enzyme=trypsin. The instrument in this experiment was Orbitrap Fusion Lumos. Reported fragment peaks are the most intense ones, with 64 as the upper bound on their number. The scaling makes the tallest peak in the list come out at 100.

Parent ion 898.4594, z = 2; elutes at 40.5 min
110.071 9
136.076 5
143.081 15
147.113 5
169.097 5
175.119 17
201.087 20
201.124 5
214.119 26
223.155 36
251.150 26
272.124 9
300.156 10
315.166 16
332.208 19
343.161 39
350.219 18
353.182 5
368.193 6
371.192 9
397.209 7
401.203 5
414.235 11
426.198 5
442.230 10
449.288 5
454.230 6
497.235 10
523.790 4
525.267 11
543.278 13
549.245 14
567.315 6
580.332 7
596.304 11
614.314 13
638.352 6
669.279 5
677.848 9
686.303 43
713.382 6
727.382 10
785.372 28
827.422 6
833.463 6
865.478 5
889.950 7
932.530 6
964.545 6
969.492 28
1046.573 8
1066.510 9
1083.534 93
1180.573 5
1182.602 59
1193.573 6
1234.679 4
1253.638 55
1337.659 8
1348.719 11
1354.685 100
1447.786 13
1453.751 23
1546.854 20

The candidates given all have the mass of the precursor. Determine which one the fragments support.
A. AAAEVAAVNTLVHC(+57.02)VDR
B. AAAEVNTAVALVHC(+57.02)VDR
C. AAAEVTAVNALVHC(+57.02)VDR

(C)
The b and y ion matches total 13 for A, 14 for B and 20 for C.

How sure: very high, 99%
Ions assigned: 110.071 (imm. H) | 143.081 (b_2) | 175.119 (y_1) | 201.087 (internal AE) | 201.124 (internal VT) | 214.119 (b_3) | 272.124 (internal AAE) | 300.156 (internal AEV) | 315.166 (a_4) | 343.161 (b_4) | 350.219 (internal LVH) | 371.192 (internal AAEV) | 401.203 (internal AEVT) | 414.235 (a_5) | 442.230 (b_5) | 525.267 (b_6-H2O) | 543.278 (b_6) | 549.245 (y_4) | 596.304 (b_7-H2O) | 614.314 (b_7) | 669.279 (y_5-NH3) | 677.848 (y_12^2) | 686.303 (y_5) | 713.382 (b_8) | 727.382 (y_13^2) | 785.372 (y_6) | 827.422 (b_9) | 889.950 (parent-NH3^2) | 969.492 (y_8) | 1066.510 (y_9-NH3) | 1083.534 (y_9) | 1182.602 (y_10) | 1253.638 (y_11) | 1337.659 (y_12-NH3) | 1354.685 (y_12) | 1453.751 (y_13)